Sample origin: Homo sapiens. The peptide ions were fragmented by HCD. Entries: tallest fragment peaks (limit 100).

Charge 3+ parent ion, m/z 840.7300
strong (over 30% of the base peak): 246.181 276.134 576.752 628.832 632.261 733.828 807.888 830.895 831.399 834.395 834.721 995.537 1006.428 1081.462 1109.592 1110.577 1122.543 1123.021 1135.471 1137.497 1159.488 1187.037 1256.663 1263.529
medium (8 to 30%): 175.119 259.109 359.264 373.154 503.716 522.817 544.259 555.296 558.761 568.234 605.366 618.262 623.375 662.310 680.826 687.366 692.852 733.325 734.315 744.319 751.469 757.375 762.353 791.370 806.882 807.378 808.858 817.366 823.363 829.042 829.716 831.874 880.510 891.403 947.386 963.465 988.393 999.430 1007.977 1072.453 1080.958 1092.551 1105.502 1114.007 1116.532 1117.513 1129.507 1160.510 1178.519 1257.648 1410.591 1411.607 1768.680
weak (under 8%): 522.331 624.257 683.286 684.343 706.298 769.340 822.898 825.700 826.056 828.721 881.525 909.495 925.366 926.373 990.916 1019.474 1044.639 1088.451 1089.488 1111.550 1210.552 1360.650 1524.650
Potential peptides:
1. FQNDRTEDEQFNDEKTYLVK selected as M+1 [probable, 90%]
Modified residues: none
Molecular formula: C109H163N29O40
Monoisotopic mass: 2518.1612 Da
Matched intensity: 59%
Source protein: Calcium-binding protein 39 (CAB39, Q9Y376)
Residues: 309-328
Protein's organism: Homo sapiens
Measured neutral mass: 2519.168 Da (M+1 peak)
Order not fixed by the main ion series: N3-D4, R5-T6
Matched peaks: 246.181 y2 +VK; 359.264 y3 +L; 522.331 y4 +Y; 623.375 y5 +T; 751.469 y6 +K; 880.510 y7 +E; 995.537 y8 +D; 1109.592 y9 +N; 555.296 y9++; 1256.663 y10 +F; 628.832 y10++; 692.852 y11++ +Q; 757.375 y12++ +E; 1007.977 y16++; 1122.543 y18++ +ND; 791.370 y19+++ +Q; 276.134 b2 +FQ; 762.353 b6; 891.403 b7 +E; 1006.428 b8 +D; 503.716 b8++; 1135.471 b9 +E; 568.234 b9++; 1263.529 b10 +Q; 632.261 b10++; 1410.591 b11 +F; 1524.650 b12 +N; 1768.680 b14 +DE; 999.430 b16++ +KT; 1080.958 b17++ +Y; 1137.497 b18++ +L; 1187.037 b19++ +V; 605.366 y5-H2O; 1092.551 y9-NH3; 684.343 y11-NH3++; 1114.007 y18-NH3++; 259.109 b2-NH3; 373.154 b3-NH3; 988.393 b8-H2O; 990.916 b16-NH3++; 1072.453 b17-NH3++; 1178.519 b19-NH3++; 834.395 prec-H2O+++; 834.721 prec-NH3+++; 1081.462 b17++ iso1